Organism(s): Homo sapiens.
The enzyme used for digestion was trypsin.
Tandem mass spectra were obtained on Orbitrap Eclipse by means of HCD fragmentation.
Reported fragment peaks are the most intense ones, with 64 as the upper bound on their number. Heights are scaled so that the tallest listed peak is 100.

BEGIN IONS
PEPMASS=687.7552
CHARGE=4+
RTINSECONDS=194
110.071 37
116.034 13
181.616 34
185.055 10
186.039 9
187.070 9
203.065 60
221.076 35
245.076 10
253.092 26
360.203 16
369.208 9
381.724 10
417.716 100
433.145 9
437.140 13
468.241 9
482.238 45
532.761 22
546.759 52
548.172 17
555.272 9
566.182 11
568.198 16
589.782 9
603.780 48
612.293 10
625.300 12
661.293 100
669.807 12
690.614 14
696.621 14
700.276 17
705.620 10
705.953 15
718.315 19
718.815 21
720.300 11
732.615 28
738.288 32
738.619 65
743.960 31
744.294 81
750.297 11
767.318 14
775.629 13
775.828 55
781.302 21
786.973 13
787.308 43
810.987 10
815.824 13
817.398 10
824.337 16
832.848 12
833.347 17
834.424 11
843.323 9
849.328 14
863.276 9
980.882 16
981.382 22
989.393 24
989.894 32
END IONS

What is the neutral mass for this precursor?
2746.992 Da, where the mass equals 4 times (m/z − 1.00728).

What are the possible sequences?
1. [TMTpro]-REEDEENDNDNES[Phospho]DHDEADS (confidence 0.99)

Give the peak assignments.
221.076: y2+ +DS
360.203: b3++ +[TMTpro]-REE
834.424: b4+ +D
417.716: b4++
482.238: b5++ +E
546.759: b6++ +E
603.780: b7++ +N
661.293: b8++ +D
718.315: b9++ +N
775.828: b10++ +D
832.848: b11++ +N
203.065: y2-H2O+
817.398: b4-NH3+
767.318: b10-NH3++
824.337: b11-NH3++
989.393: b14-H3PO4++
187.070: int. AD
245.076: int. ED
253.092: int. DH
110.071: immonium H
718.815: b9++ isotope
833.347: b11++ isotope
989.894: b14-H3PO4++ isotope

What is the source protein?
Chromatin accessibility complex protein 1 (CHRAC1, Q9NRG0), residues 112 to 131.

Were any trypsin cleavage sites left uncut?
1 missed, following R1.

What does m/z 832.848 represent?
The ion b11++ gives the peak at m/z 832.848; it corresponds to the first 11 residues (REEDEENDNDN), charge 2+.

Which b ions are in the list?
b3, b4, b5, b6, b7, b8, b9, b10 and b11.